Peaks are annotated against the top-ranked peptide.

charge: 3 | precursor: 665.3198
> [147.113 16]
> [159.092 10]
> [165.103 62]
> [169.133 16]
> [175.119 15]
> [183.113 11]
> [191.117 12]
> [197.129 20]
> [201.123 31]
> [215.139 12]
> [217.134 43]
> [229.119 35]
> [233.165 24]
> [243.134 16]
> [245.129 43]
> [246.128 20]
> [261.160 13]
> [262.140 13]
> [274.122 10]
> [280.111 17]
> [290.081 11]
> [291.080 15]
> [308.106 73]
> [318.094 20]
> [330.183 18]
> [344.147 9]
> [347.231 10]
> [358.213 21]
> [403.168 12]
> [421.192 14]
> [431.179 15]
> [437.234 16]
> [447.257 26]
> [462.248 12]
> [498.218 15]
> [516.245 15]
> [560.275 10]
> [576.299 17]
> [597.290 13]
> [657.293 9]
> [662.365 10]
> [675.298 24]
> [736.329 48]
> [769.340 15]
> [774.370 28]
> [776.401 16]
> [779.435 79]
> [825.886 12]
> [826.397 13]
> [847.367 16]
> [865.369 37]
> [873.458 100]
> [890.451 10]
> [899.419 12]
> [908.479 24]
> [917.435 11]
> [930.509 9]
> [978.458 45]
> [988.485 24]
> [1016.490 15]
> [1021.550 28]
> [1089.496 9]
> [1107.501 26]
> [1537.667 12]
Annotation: y1 (147.113), a2 (169.133), b2 (197.129), y2 (262.140), internal-SDD (318.094), internal-DDL (344.147), internal-PFL (358.213), internal-LEC[+57.0215] (403.168), internal-LSDD (431.179), y4 (447.257), internal-PFLSD (560.275), y5 (576.299), internal-PFLSDD (675.298), y6 (736.329), y13(2+) (769.340), b7 (774.370), y14(2+) (825.886), y7-H2O (847.367), y7 (865.369), y15(2+) (899.419), y8 (978.458), b9 (1016.490), y9-H2O (1089.496), y9 (1107.501), y13 (1537.667)
Matches:
1. VPFLSDDLELEC[+57.0215]EGKDK 99%
Calculated mass: 1992.9350 Da | Explained intensity: 35% | Bonds covered: 12 of 16 | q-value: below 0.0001 | From protein: Photosystem I reaction center subunit N, chloroplastic (LOC100306036, C6SXP5) | Location: 139-155 | Taxon: Glycine max | Order taken from the database: V1-P2, S5-D7, G14-K15
Further peaks fit a co-eluting peptide: FC[+57.0215]LEPTSFTVK (2+, m/z 664.83): b2 (308.106), y3 (347.231), b3 (421.192), y7 (779.435), y8 (908.479)

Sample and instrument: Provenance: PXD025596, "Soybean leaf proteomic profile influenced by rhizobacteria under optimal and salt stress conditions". The biological source of the sample is Glycine max. The sample: material: leaf; setting: growth chamber, vermiculite; time: 28 days after planting. The peptides come from proteins digested with trypsin. Tandem mass spectra were obtained on Q Exactive HF.